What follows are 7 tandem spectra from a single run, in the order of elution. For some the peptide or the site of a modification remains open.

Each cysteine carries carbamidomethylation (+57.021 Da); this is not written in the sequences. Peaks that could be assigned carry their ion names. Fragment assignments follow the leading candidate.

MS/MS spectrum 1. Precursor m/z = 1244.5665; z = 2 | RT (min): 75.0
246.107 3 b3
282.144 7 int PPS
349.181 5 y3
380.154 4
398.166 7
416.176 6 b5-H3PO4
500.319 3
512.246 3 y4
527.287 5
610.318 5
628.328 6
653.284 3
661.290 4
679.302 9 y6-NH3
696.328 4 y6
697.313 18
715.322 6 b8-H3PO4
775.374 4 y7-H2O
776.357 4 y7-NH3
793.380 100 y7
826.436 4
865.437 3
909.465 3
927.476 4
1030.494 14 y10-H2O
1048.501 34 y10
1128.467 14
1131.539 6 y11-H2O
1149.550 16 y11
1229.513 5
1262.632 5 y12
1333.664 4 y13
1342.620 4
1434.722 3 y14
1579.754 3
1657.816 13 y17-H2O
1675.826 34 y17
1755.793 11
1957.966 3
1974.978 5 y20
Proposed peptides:
- SGTST[+79.9663]PTTPGSTAITPGTPPSYSSR | 45%
- SGTS[+79.9663]TPTTPGSTAITPGTPPSYSSR | 30%
- SGTSTPTTPGS[+79.9663]TAITPGTPPSYSSR | 10%
- SGTSTPTT[+79.9663]PGSTAITPGTPPSYSSR | 5%
Positional isomers that this scan does not fully resolve.
Neutral mass: 2487.118 Da

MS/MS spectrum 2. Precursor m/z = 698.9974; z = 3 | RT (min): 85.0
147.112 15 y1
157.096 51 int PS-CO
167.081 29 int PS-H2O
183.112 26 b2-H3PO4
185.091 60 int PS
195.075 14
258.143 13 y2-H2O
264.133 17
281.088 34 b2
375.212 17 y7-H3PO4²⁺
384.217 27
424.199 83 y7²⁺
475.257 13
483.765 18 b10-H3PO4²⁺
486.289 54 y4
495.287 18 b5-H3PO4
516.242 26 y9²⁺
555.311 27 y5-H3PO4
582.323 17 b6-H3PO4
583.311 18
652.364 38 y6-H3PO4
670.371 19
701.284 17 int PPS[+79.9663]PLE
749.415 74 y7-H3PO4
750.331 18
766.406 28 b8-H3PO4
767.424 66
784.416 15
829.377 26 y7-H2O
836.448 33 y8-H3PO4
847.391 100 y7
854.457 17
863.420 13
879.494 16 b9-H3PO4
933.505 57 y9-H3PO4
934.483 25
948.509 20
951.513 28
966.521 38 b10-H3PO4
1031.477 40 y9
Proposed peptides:
- LS[+79.9663]PSKSPSLSPSPPS[+79.9663]PLEK | 75%
- LSPSKSPSLS[+79.9663]PSPPS[+79.9663]PLEK | 15%
Positional isomers that this scan does not fully resolve.
Neutral mass: 2093.970 Da

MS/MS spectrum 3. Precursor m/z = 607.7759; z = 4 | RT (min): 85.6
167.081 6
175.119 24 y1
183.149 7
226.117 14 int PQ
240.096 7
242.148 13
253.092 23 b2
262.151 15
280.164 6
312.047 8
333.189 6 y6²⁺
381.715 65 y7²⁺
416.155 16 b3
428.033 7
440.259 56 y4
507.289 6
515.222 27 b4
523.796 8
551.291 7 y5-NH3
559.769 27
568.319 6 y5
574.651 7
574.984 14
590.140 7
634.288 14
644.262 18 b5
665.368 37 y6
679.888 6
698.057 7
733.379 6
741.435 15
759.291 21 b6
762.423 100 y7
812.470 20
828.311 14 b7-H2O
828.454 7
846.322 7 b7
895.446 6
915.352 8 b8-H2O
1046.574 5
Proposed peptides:
- HDYVEDSSEGGLS[+79.9663]PLPPQPPAR | 80%
- HDYVEDSS[+79.9663]EGGLSPLPPQPPAR | 15%
Positional isomers that this scan does not fully resolve.
Neutral mass: 2427.074 Da

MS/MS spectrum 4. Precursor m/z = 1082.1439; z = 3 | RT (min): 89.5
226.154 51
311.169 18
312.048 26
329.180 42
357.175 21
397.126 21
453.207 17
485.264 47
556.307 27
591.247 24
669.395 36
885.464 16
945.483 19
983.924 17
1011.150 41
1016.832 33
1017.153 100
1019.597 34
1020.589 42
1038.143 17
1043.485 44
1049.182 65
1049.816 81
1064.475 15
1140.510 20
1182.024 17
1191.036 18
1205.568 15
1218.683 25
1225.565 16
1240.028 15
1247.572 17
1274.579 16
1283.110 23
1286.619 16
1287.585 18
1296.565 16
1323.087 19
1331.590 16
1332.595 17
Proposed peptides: unassigned
Neutral mass: 3243.410 Da

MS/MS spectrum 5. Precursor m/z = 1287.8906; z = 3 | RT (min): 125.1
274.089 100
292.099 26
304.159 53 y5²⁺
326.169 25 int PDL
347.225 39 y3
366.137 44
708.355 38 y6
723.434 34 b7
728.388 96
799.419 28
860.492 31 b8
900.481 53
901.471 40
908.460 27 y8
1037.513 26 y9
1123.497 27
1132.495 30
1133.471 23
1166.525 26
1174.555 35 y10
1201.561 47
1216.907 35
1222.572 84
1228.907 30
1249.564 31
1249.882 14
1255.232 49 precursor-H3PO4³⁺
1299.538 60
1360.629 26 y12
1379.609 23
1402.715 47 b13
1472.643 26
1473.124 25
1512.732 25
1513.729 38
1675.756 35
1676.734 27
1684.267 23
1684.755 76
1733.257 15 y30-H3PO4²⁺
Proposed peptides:
- VAKPDLVHQEAVDKEESYES[+79.9663]S[+79.9663]GEHESLTMESLK | 25%
- VAKPDLVHQEAVDKEES[+79.9663]YESS[+79.9663]GEHESLTMESLK | 25%
- VAKPDLVHQEAVDKEES[+79.9663]YES[+79.9663]SGEHESLTMESLK | 15%
- VAKPDLVHQEAVDKEESY[+79.9663]ESS[+79.9663]GEHESLTMESLK | 10%
- anything else | 25%
Positional isomers that this scan does not fully resolve.
Neutral mass: 3860.650 Da

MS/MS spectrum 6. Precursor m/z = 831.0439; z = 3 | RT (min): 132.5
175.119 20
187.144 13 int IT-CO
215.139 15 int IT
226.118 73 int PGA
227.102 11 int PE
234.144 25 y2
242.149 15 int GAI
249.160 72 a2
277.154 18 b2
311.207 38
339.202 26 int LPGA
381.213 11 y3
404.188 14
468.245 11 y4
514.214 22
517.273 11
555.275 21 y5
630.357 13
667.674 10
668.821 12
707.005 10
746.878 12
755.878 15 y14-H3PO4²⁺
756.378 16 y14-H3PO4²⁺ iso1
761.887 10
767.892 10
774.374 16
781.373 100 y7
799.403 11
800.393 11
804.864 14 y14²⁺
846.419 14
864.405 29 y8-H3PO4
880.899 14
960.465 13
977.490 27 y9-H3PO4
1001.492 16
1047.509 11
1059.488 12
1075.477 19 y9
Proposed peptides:
- YLPGAITS[+79.9663]PGEHILT[+79.9663]PESSFSK | 60%
- YLPGAIT[+79.9663]SPGEHILT[+79.9663]PESSFSK | 30%
Positional isomers that this scan does not fully resolve.
Neutral mass: 2490.110 Da

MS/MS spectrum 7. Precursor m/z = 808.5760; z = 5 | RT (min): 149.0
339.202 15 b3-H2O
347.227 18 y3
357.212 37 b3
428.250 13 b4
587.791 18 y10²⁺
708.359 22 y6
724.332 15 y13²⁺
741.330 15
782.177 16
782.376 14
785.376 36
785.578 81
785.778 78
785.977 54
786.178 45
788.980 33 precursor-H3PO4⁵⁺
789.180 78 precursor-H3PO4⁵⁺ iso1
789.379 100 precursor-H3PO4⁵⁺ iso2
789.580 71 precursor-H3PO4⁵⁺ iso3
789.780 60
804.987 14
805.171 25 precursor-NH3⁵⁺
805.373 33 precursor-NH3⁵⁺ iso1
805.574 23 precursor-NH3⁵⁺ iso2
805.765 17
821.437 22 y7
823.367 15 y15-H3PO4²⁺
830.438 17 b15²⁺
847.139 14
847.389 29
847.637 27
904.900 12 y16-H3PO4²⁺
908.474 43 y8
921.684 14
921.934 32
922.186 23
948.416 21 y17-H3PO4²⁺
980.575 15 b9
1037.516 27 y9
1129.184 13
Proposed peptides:
- EKVAKPDLVHQEAVDKEESYES[+79.9663]SGEHESLTMESLK | 65%
- EKVAKPDLVHQEAVDKEESYESS[+79.9663]GEHESLTMESLK | 20%
- anything else | 15%
Positional isomers that this scan does not fully resolve.
Neutral mass: 4037.844 Da

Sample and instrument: Species in the dataset: Macaca mulatta and Rattus norvegicus. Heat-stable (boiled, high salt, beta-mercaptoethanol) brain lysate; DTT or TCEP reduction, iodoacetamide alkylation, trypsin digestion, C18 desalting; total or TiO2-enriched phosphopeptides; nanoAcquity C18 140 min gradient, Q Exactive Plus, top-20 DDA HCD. The sample: material: dorsolateral prefrontal cortex; time: 25.3 years of age; age group: aged; extract: heat-stable fraction, TiO2 phosphopeptide enrichment. Digested with trypsin.